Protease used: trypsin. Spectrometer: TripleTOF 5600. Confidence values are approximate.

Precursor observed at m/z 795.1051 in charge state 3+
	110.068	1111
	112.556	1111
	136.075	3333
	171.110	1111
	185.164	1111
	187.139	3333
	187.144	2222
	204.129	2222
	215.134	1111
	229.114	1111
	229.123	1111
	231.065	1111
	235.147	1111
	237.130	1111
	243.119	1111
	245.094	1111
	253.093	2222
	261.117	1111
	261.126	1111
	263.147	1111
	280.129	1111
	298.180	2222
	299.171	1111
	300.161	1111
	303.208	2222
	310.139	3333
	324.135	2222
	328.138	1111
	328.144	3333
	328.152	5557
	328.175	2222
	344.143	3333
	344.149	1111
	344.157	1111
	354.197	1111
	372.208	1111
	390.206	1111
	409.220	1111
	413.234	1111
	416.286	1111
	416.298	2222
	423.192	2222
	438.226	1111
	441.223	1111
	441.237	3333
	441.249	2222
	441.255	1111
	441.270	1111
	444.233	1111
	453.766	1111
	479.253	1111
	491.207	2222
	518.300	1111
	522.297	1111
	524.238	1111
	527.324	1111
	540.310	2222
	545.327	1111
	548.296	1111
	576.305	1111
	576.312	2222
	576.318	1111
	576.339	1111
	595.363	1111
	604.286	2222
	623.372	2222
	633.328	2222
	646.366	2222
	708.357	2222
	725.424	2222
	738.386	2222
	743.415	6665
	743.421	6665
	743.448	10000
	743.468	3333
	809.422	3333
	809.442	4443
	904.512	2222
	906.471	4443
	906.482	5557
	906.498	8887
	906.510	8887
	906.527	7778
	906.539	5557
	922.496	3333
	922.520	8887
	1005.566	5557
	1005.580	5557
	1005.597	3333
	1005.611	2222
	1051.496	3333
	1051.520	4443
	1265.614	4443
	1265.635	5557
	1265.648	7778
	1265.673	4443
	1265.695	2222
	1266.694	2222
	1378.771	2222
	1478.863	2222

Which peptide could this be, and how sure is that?
TLTAVHDAILDDLVYPTEIVGK
Match probability: 99%

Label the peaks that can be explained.
906.498 y8; 743.421 y7; 328.152 int. PTE; 1005.566 y9; 1265.635 b12; 136.075 Y immonium; 310.139 int. PTE-18; 441.237 int. PTEI; 809.422 b8; 922.496 b9; 187.144 a2; 298.180 b3-18; 303.208 y3; 633.328 b12^2; 646.366 y6; 725.424 y7-18; 738.386 b7; 110.068 H immonium; 344.149 int. LDD; 409.220 int. TAVH; 416.286 y4; 518.300 b10^2; 527.324 y5-18; 545.327 y5

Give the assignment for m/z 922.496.
The peak at m/z 922.496 is the ion b9, which here means the first 9 residues (TLTAVHDAI), charge 1+.

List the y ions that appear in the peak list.
y3, y4, y5, y6, y7, y8 and y9.